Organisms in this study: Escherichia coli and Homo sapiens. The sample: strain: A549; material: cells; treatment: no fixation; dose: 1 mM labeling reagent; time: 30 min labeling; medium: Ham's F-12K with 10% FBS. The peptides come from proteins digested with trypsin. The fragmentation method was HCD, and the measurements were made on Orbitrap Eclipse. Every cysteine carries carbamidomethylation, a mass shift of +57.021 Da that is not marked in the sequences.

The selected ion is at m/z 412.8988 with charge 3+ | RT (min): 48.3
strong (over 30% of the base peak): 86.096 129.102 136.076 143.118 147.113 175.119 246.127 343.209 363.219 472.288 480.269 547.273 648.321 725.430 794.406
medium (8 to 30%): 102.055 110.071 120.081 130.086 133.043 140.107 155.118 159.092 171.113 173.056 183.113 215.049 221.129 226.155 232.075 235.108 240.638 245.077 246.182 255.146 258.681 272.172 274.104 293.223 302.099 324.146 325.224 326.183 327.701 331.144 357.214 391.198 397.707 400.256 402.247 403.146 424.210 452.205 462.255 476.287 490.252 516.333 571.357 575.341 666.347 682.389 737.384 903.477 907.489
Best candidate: LKYALTGDEVK
Certainty: confident, 99%
Close rivals: none close
PTMs: none
Formula: C56H93N13O18
Precursor mass error: -1.3 ppm
Explained intensity: 28%
Neutral mass: 1235.675 Da
Stretches of unproven order: L1-A4, D8-E9
Fragment matches:
y1	147.113
y2	246.182
y4	490.252
y5	547.273
y6	648.321
b4	476.287
y1-18	129.102
y1-17	130.086
y3-18	357.214
b5-18	571.357
int. TGD	274.104
int. GDE	302.099
int. TGDE	403.146
Imm-L/I	86.096
Imm-E	102.055
Imm-Y	136.076
Probable co-eluting peptide: VACIGAWHPAR/3 at m/z 413.21, with b2 171.113, y1 175.119, b3 331.144, y3 343.209, y4 480.269, y5 666.347, y6 737.384, y7 794.406, y8 907.489